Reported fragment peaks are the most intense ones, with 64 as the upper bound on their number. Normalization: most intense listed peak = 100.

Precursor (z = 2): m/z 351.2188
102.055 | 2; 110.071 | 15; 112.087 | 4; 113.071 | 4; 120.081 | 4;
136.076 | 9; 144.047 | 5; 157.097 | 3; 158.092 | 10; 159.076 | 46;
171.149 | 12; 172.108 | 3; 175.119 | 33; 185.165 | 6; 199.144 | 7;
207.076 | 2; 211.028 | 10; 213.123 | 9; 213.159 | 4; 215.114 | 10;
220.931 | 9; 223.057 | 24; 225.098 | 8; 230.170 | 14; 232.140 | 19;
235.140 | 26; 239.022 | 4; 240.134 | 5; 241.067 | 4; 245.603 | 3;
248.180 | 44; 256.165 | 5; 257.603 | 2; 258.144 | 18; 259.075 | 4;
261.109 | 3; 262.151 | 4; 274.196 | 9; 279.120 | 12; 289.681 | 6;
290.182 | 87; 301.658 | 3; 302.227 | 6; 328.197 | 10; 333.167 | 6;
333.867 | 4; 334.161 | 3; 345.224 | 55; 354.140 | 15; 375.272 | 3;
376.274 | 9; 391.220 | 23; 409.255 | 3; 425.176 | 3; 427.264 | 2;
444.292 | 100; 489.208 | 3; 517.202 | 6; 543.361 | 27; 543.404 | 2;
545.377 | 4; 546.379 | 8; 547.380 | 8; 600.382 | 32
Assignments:
175.119 → y1 +R
232.140 → y2 +G
345.224 → y3 +L
444.292 → y4 +V
543.361 → y5 +V
600.382 → y6 +G
159.076 → b2 +TG
258.144 → b3 +V
158.092 → y1-NH3
215.114 → y2-NH3
328.197 → y3-NH3
427.264 → y4-NH3
240.134 → b3-H2O
157.097 → int GV
171.149 → int VV-CO
185.165 → int VL-CO
199.144 → int VV
213.159 → int VL
256.165 → int GVV
112.087 → imm. R-NH3
Sequence: TGVVLGR
Est. probability: 99%
Alternative assignments: none close
Modifications: none
Error: -0.2 ppm
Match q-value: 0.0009
Measured neutral mass: 700.423 Da

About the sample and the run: Source species: Oceanidesulfovibrio marinus. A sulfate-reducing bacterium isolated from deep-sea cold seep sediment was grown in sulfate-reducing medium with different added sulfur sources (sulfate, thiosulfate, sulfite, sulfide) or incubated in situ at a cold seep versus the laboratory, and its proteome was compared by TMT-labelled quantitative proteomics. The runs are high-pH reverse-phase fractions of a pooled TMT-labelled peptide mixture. Sample details: run type: fraction series; strain: CS1; material: cells. Proteolysis was carried out with trypsin. Instrument: Q Exactive Plus (fragmentation by HCD).